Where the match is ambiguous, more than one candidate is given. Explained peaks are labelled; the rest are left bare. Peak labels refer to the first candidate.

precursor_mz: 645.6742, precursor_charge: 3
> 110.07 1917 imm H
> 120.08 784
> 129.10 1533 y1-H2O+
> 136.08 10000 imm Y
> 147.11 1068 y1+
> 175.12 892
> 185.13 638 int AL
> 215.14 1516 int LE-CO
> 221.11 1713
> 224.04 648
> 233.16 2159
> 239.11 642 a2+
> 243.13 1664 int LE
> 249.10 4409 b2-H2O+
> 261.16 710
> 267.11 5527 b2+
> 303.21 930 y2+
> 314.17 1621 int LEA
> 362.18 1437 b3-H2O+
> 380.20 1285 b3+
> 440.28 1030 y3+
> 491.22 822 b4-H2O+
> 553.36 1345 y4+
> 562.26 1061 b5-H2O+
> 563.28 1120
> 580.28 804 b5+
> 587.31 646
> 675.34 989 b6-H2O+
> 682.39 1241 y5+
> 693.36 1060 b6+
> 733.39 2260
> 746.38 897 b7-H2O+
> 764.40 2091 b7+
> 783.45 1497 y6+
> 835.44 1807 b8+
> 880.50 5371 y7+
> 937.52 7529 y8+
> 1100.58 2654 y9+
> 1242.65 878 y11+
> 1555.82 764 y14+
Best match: EHLEALAAYGPTELHRK
Estimated probability: 99%
Calculated monoisotopic mass: 1934.0010 Da
Precursor error: -0.1 ppm
Bonds covered: 14 of 16
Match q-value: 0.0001
Protein match: Ribonuclease HII (rnhB, O31744)
Residues: 230-246
Observed mass: 1934.001 Da

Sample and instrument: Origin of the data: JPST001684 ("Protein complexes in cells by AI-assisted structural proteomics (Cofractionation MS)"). Biological source: Bacillus subtilis subsp. subtilis str. 168. Experimental condition: strain: 168. Digestion was done with trypsin. Instrument: Q Exactive.